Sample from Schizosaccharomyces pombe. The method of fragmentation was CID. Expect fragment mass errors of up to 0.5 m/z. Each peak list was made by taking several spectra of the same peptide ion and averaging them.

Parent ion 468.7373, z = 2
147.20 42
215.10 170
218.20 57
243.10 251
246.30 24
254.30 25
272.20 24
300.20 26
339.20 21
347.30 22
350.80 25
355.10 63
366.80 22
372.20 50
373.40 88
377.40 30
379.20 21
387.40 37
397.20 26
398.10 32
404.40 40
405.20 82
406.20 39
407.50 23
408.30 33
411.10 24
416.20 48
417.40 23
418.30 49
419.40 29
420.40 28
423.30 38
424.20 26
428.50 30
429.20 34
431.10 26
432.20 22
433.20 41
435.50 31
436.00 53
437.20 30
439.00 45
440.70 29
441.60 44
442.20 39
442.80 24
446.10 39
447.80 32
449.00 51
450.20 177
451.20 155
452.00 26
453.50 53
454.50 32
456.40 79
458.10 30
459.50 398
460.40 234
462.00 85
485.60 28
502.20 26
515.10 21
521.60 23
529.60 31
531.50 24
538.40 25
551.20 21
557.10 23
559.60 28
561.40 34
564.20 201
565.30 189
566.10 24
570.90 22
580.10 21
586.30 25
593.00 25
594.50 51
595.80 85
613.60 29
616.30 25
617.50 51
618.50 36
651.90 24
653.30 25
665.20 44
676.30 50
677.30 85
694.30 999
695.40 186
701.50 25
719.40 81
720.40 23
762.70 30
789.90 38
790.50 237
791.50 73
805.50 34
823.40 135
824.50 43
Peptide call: IEEFAEAK [99%]
Modifications: none
Formula: C42H65N9O15
Backbone bonds with an ion: 7 of 7
Protein: SWI/SNF and RSC complexes subunit ssr4 (ssr4, Q9P7Y0)
Location: 377-384
Taxon: Schizosaccharomyces pombe
Order not fixed by the main ion series: none
Fragment assignments: 147.20 y1, 215.10 a2, 218.20 y2, 243.10 b2, 347.30 y3, 372.20 b3, 418.30 y4, 459.50 precursor-H2O^2, 565.30 y5, 676.30 y6-H2O, 677.30 y6-NH3, 694.30 y6, 695.40 y6 M+1, 719.40 b6, 720.40 b6 M+1, 790.50 b7, 791.50 b7 M+1, 823.40 y7, 824.50 y7 M+1